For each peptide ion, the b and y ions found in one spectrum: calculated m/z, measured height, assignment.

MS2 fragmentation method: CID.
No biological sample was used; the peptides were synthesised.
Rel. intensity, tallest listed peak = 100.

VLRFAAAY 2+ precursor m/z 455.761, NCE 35
182.081 [53%] = y1
213.160 [3%] = b2
253.118 [20%] = y2
324.155 [5%] = y3
329.705 [1%] = b6(2+)
365.224 [15%] = b7(2+)
369.261 [6%] = b3
516.329 [1%] = b4
542.261 [4%] = y5
587.366 [13%] = b5
658.404 [32%] = b6
698.362 [12%] = y6
729.441 [100%] = b7

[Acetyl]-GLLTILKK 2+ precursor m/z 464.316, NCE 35
147.113 [6%] = y1
213.123 [22%] = b2
275.208 [8%] = y2
326.207 [16%] = b3
358.257 [23%] = y6(2+)
388.292 [15%] = y3
414.799 [19%] = y7(2+)
427.255 [15%] = b4
501.376 [26%] = y4
540.339 [11%] = b5
602.424 [100%] = y5
653.423 [8%] = b6
715.508 [33%] = y6

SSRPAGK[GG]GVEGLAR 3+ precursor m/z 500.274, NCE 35
175.119 [4%] = y1
246.156 [6%] = y2
322.690 [2%] = y6(2+)
331.172 [27%] = b3
351.201 [1%] = y7(2+)
359.240 [4%] = y3
399.714 [40%] = b7(2+)
416.262 [52%] = y4
428.225 [17%] = b4
472.270 [11%] = y8(2+)
477.759 [54%] = b9(2+)
542.281 [29%] = b10(2+)
545.304 [100%] = y5
556.284 [10%] = b6
570.791 [3%] = b11(2+)
584.825 [14%] = y11(2+)
627.333 [6%] = b12(2+)
644.373 [17%] = y6
662.876 [10%] = y12(2+)
701.394 [52%] = y7
706.392 [3%] = y13(2+)
798.422 [8%] = b7
855.443 [4%] = b8

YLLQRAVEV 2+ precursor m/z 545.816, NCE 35
247.129 [12%] = y2
277.155 [16%] = b2
346.197 [4%] = y3
373.221 [2%] = b6(2+)
390.239 [5%] = b3
407.743 [5%] = y7(2+)
417.234 [3%] = y4
422.756 [7%] = b7(2+)
464.285 [3%] = y8(2+)
487.277 [100%] = b8(2+)
518.297 [12%] = b4
573.336 [7%] = y5
674.398 [4%] = b5
701.394 [10%] = y6
745.436 [10%] = b6
814.478 [32%] = y7
844.504 [66%] = b7
973.547 [7%] = b8

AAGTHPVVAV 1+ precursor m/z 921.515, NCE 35
438.210 [24%] = b5
484.313 [13%] = y5
535.262 [3%] = b6
621.372 [5%] = y6
634.331 [20%] = b7
722.420 [2%] = y7
733.399 [93%] = b8
779.441 [9%] = y8
804.436 [100%] = b9
850.478 [3%] = y9

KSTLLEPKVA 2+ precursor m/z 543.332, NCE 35
189.123 [7%] = y2
216.134 [3%] = b2
317.218 [3%] = y3
328.703 [2%] = y6(2+)
385.226 [2%] = b7(2+)
414.271 [36%] = y4
430.266 [6%] = b4
435.768 [5%] = y8(2+)
449.274 [8%] = b8(2+)
479.284 [4%] = y9(2+)
498.808 [100%] = b9(2+)
656.398 [9%] = y6
672.393 [53%] = b6
769.445 [8%] = b7
870.529 [9%] = y8
897.540 [45%] = b8
957.562 [19%] = y9

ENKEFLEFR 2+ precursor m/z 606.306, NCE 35
175.119 [2%] = y1
244.093 [16%] = b2
282.661 [2%] = y4(2+)
322.187 [13%] = y2
356.195 [11%] = y5(2+)
372.188 [2%] = b3
420.716 [5%] = y6(2+)
445.716 [1%] = b7(2+)
451.230 [27%] = y3
484.764 [61%] = y7(2+)
501.230 [8%] = b4
519.251 [8%] = b8(2+)
541.785 [100%] = y8(2+)
564.314 [7%] = y4
711.382 [6%] = y5
840.425 [38%] = y6
968.520 [44%] = y7
1037.494 [1%] = b8
1082.563 [2%] = y8

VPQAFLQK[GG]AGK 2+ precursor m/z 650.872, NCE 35
204.134 [2%] = y2
275.171 [4%] = y3
325.187 [2%] = b3
396.224 [5%] = b4
517.309 [11%] = y4
543.293 [15%] = b5
552.812 [4%] = y9(2+)
601.338 [100%] = y10(2+)
656.377 [1%] = b6
758.452 [16%] = y6
784.435 [5%] = b7
905.520 [17%] = y7
976.557 [17%] = y8
1026.573 [4%] = b8
1097.610 [6%] = b9
1104.616 [8%] = y9
1154.632 [3%] = b10

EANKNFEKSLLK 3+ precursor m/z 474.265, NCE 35
147.113 [31%] = y1
187.144 [3%] = y3(2+)
201.087 [17%] = b2
230.660 [1%] = y4(2+)
260.197 [48%] = y2
279.138 [2%] = b5(2+)
294.708 [4%] = y5(2+)
315.130 [5%] = b3
352.672 [16%] = b6(2+)
359.229 [7%] = y6(2+)
373.281 [24%] = y3
417.193 [15%] = b7(2+)
443.225 [24%] = b4
460.313 [100%] = y4
481.241 [4%] = b8(2+)
489.785 [51%] = y8(2+)
553.832 [29%] = y9(2+)
557.268 [8%] = b5
581.299 [8%] = b10(2+)
588.408 [15%] = y5
610.854 [94%] = y10(2+)
637.841 [29%] = b11(2+)
646.372 [29%] = y11(2+)
704.336 [10%] = b6
833.379 [4%] = b7
978.562 [2%] = y8